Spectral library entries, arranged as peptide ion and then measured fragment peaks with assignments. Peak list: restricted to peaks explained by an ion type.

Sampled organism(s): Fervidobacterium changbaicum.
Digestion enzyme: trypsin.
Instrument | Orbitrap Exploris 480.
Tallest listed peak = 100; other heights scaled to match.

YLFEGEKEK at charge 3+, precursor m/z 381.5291
120.08 88 imm F
129.10 30 y1-H2O
130.09 8 y1-NH3
136.08 100 imm Y
147.11 16 y1
249.16 15 a2
351.18 5 y6-H2O 2+
404.25 14 y3
433.72 7 y7 2+
515.28 7 y4-H2O
533.29 18 y4
590.31 17 y5
701.35 6 y6-H2O
719.35 17 y6
866.42 8 y7
P(correct): 0.99

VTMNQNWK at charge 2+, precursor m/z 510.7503
129.10 100 y1-H2O
130.09 10 y1-NH3
147.11 21 y1
159.09 18 imm W
173.13 66 a2
183.11 13 b2-H2O
201.12 30 b2
243.11 14 int. NQ
333.19 16 y2
447.24 16 y3
558.27 8 y4-NH3
575.29 10 y4
672.31 9 y5-NH3
689.34 45 y5
803.36 10 y6-NH3
820.38 58 y6
921.42 42 y7
P(correct): 0.99

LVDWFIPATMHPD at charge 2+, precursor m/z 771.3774
120.08 27 imm F
159.09 26 imm W
185.16 57 a2
213.16 29 b2
231.10 18 y2
328.19 49 b3
368.16 33 y3
401.18 22 int. VDW
449.18 36 int. DWF
538.24 75 int. PATMH
562.26 14 int. DWFI
661.33 10 b5
768.33 100 y7
881.42 30 y8
1028.48 16 y9
1329.59 8 y11
P(correct): 0.99